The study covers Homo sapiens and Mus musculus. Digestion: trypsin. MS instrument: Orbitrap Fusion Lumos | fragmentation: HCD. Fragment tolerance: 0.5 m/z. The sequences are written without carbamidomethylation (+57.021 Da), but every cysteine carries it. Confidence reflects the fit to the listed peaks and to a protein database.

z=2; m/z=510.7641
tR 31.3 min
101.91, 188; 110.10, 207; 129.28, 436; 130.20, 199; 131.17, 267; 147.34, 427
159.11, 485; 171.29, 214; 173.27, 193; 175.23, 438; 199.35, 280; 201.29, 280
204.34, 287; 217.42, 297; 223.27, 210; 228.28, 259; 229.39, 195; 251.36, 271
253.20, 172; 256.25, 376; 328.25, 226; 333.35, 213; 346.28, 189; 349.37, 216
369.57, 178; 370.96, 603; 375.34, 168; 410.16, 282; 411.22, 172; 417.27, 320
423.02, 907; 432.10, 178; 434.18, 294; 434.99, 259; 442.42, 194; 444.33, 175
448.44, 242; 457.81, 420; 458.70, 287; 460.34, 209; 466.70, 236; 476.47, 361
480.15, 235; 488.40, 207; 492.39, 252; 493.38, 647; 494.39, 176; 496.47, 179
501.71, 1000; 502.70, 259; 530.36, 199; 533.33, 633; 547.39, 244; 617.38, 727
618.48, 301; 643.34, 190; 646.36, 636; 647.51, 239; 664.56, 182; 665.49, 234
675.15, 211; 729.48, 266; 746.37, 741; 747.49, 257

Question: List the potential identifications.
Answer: ASSEIVTEGK (very high, 99%)

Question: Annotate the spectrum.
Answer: 501.71 = parent-18(2+); 646.36 = y(6); 533.33 = y(5); 159.11 = b(2); 129.28 = y(1)-18; 147.34 = y(1); 434.18 = y(4); 204.34 = y(2); 131.17 = a(2); 228.28 = b(3)-18; 647.51 = y(6) M+1; 333.35 = y(3); 488.40 = b(5); 375.34 = b(4)

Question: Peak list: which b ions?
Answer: b2, b4 and b5.